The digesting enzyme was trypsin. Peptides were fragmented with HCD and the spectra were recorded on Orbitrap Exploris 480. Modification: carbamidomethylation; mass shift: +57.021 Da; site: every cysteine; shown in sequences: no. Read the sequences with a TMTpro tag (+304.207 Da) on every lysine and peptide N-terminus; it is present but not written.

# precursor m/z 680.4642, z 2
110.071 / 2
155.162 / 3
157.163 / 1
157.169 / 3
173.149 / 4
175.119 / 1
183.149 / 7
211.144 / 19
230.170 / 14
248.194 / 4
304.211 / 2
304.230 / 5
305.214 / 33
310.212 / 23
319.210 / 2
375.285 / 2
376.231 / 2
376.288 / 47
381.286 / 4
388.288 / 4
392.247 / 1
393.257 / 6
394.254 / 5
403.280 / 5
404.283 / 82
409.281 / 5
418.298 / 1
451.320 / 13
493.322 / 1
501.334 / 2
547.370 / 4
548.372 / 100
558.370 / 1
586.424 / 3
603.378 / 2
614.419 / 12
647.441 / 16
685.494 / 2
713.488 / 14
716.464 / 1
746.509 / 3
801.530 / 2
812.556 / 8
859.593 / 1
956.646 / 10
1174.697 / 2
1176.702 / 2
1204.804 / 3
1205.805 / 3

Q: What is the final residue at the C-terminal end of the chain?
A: Lysine [K].

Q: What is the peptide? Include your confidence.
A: VPLVVPK
Chance of being right: 0.99

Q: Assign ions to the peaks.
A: 183.149 PL-CO internal, 211.144 PL internal, 305.214 intact tag, 310.212 PLV internal, 376.288 a1, 404.283 b1, 409.281 PLVV internal, 451.320 y1, 501.334 b2, 548.372 y2, 586.424 a3, 614.419 b3, 647.441 y3, 685.494 a4, 713.488 b4, 746.509 y4, 812.556 b5, 859.593 y5, 956.646 y6